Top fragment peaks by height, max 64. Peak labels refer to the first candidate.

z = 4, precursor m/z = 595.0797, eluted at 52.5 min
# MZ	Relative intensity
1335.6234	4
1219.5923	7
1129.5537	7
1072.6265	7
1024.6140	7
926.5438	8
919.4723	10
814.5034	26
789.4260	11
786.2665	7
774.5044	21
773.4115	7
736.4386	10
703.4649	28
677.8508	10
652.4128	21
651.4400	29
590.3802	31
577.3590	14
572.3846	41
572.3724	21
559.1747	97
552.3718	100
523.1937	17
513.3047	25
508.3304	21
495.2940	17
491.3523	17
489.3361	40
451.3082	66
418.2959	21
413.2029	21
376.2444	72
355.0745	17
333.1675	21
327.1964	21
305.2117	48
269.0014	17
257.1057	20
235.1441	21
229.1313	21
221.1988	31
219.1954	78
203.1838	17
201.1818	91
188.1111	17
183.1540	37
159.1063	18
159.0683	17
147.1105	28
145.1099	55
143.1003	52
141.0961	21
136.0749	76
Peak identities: 552.3718 y(2), 651.4400 y(3), 814.5034 y(4), 1024.6140 y(6), 376.2444 b(1), 489.3361 b(2), 590.3802 b(3), 703.4649 b(4), 774.5044 b(5), 572.3724 b(3)-H2O, 1072.6265 b(8)-H2O, 136.0749 imm Y, 305.2117 whole tag
Proposed sequence: (itraq8)-AITIASQTNC(mmts)PLYVTK(itraq8)
Probability: 99%
Formula: C91[13C]14H177N25[15N]2O30S2 | Calculated monoisotopic mass: 2376.3006 Da | Mass error: -4.6 ppm | Bond coverage: 9 of 15 | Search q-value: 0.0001 | Taxon: Homo sapiens | Order not fixed by the main ion series: S6-C10, P11-L12, T15-K16

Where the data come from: The sample was obtained from Homo sapiens. Recorded for this sample: strain: Calu-3; material: cells. Digested with trypsin. Mass spectrometer: TripleTOF 5600.